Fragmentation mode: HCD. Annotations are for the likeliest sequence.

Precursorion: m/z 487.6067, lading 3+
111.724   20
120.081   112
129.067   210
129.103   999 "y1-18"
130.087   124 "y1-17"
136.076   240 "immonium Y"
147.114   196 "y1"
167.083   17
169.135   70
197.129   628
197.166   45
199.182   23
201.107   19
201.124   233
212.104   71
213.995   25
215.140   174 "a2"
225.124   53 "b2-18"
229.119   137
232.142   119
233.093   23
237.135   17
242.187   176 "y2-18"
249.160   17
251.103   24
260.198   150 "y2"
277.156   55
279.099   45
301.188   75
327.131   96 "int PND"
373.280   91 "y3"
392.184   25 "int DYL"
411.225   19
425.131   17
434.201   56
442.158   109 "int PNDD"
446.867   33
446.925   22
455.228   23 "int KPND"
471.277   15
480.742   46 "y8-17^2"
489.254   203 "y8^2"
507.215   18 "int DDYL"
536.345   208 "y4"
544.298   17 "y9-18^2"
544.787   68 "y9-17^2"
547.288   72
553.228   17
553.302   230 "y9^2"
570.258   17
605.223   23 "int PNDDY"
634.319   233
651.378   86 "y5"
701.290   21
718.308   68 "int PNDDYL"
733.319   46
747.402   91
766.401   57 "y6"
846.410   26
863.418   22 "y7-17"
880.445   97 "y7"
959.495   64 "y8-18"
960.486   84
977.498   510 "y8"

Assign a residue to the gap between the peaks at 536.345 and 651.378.
The gap equals 115.033 and corresponds to aspartate (D), which has a residue mass of 115.027.

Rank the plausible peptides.
1. EILKPNDDYLLK (near certain, 99%)